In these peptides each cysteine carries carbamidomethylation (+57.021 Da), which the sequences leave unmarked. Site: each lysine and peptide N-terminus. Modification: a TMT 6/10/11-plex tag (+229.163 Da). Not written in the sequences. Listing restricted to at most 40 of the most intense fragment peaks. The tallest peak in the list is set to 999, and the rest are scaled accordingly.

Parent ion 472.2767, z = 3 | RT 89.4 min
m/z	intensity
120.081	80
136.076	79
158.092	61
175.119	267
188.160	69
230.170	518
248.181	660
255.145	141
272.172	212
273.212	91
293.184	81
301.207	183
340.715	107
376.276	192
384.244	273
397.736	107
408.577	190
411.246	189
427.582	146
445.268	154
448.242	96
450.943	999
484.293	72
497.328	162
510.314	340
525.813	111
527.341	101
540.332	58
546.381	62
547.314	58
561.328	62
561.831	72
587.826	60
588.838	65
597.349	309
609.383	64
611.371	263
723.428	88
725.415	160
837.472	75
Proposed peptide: AM[Oxidation]LNNVVRPR
Assignment confidence: very high, 99%
Competing matches: nothing close
PTMs: oxidation on M2
Chemical formula: C57[13C]4H108N19[15N]O16S
Monoisotopic mass: 1413.8077 Da
Bonds covered: 6 of 9
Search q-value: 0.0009
Protein: Protein HTATIP2 (HTATIP2, Q9BUP3)
Location: 209-218
Taxon: Homo sapiens
Precursor neutral mass: 1413.808 Da
Peaks accounted for: 450.943: precursor-CH4SO(3+); 230.170: whole tag; 510.314: y4-NH3; 384.244: b2-CH4SO; 175.119: y1; 611.371: b4-CH4SO; 272.172: y2; 411.246: y3-NH3; 301.207: b1; 497.328: b3-CH4SO; 725.415: b5-CH4SO; 255.145: y2-NH3; 527.341: y4; 448.242: b2; 273.212: a1; 723.428: y6-NH3; 837.472: y7-NH3; 484.293: y8(2+); 609.383: y5-NH3; 561.328: b3; 158.092: y1-NH3

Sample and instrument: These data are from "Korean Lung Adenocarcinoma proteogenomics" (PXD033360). The origin of the sample is Homo sapiens. Experimental condition: material: lung tissue; clinical group: never-smoker lung adenocarcinoma without EGFR or ALK alteration; extract: tryptic peptides, high-pH reversed-phase fraction, global proteome; fraction: 2. Protease for the digest: trypsin. How were the spectra acquired? On Q Exactive, using HCD.